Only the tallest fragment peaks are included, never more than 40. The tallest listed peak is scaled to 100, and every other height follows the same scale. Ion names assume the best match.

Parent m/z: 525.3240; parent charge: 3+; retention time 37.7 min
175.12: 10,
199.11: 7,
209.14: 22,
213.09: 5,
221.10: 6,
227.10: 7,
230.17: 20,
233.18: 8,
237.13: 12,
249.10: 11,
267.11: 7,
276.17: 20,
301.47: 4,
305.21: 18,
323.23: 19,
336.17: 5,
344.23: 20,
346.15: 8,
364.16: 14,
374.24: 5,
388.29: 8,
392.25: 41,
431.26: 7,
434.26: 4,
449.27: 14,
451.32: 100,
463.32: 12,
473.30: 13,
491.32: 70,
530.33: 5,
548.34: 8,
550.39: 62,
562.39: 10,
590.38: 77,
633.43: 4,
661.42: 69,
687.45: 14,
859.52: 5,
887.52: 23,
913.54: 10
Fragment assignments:
451.32 → y1 +K(tmtpro)
550.39 → y2 +V
687.45 → y3 +H
344.23 → y3++
913.54 → y5 +PE
392.25 → b1 +(tmtpro)-S
491.32 → b2 +V
590.38 → b3 +V
661.42 → b4 +A
887.52 → b6 +PE
473.30 → b2-H2O
463.32 → a2
562.39 → a3
633.43 → a4
859.52 → a6
199.11 → int(PE-CO)
209.14 → int(HV-CO)
227.10 → int(PE)
237.13 → int(HV)
249.10 → int(EH-H2O)
267.11 → int(EH)
346.15 → int(PEH-H2O)
364.16 → int(PEH)
305.21 → cleaved tag
Rank 1: (tmtpro)-SVVAPEHVK(tmtpro)
Match confidence: 99%
Mods: a TMTpro tag on the N-terminus and a TMTpro tag on K9; Monoisotopic mass: 1572.9485 Da; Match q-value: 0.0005; Measured neutral mass: 1572.950 Da

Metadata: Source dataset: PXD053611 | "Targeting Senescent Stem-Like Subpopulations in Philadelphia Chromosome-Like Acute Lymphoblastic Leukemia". Sample source (organism): Mus musculus. The proteins were cleaved with trypsin. The peptide ions were fragmented by HCD; the mass spectrometer was Q Exactive HF.